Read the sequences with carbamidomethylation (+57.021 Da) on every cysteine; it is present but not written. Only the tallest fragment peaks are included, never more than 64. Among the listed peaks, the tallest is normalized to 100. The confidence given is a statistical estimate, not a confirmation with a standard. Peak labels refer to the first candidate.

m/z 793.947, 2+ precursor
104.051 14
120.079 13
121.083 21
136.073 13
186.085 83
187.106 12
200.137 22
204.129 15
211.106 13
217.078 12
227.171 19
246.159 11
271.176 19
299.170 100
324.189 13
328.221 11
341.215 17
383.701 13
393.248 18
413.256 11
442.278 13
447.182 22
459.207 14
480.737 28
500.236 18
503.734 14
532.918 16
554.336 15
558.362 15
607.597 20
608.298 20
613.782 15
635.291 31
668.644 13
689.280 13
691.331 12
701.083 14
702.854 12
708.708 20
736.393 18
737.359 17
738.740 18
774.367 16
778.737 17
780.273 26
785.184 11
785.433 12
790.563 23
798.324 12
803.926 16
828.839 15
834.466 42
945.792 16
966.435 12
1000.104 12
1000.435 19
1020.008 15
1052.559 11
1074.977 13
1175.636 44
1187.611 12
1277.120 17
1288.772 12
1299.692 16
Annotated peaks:
| m/z | ion |
|---|---|
| 120.079 | imm F |
| 186.085 | b2 |
| 187.106 | y2-NH3 |
| 271.176 | a3 |
| 299.170 | b3 |
| 341.215 | int. NLI |
| 558.362 | y6 |
| 736.393 | b7-NH3 |
| 785.433 | precursor-NH3++ |
| 834.466 | y8 |
| 1175.636 | y11 |
Best candidate: ANLINNIFELAGLGK 90%
Modified residues: none
Backbone bonds with an ion: 5 of 14
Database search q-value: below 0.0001
From protein: Leucyl-cystinyl aminopeptidase (LNPEP, Q9UIQ6)
Species: Homo sapiens
Residues whose order the peaks leave open: A1-N2, N5-I7, F8-E9, L10-K15

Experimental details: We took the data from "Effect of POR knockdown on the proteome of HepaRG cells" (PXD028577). The biological source of the sample is Homo sapiens. Proteomic effects of CRISPR/Cas9-mediated POR knockdown in the human hepatic cell line HepaRG were studied. Two independent POR knockdown lines were compared with a vector control line using label-free LC-MS/MS, with three biological replicates each. Experimental condition: strain: HepaRG; material: differentiated HepaRG cells; genotype: vector control. The digestion used trypsin. The spectra were recorded on 6550 iFunnel Q-TOF LC/MS.